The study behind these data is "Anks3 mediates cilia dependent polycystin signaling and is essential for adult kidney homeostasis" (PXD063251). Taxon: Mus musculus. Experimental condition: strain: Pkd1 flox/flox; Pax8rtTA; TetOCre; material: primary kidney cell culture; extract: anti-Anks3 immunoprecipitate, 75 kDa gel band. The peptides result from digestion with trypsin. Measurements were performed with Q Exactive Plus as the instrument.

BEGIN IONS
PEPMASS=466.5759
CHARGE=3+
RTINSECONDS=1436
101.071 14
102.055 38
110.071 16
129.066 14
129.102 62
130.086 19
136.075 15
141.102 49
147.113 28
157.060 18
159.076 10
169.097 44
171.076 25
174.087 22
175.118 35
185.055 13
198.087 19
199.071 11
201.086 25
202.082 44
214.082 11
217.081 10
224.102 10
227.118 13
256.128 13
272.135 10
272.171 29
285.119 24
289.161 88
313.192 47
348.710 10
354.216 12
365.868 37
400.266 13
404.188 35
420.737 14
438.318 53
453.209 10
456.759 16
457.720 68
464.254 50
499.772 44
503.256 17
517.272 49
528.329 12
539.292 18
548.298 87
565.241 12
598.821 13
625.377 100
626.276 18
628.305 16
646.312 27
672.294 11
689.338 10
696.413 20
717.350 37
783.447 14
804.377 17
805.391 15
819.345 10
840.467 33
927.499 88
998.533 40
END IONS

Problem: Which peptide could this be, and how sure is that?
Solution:
1. NSTPASGSAPQKPR: 99%

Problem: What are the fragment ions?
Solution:
175.118 y1
272.171 y2
400.266 y3
528.329 y4
625.377 y5
313.192 y5 2+
696.413 y6
348.710 y6 2+
783.447 y7
840.467 y8
420.737 y8 2+
927.499 y9
464.254 y9 2+
998.533 y10
499.772 y10 2+
548.298 y11 2+
365.868 y11 3+
598.821 y12 2+
202.082 b2
539.292 y11-H2O 2+
185.055 b2-NH3
285.119 b3-H2O
453.209 b5-H2O
174.087 a2
141.102 internal PA-CO
159.076 internal AS
169.097 internal PA
256.128 internal PAS
101.071 imm. Q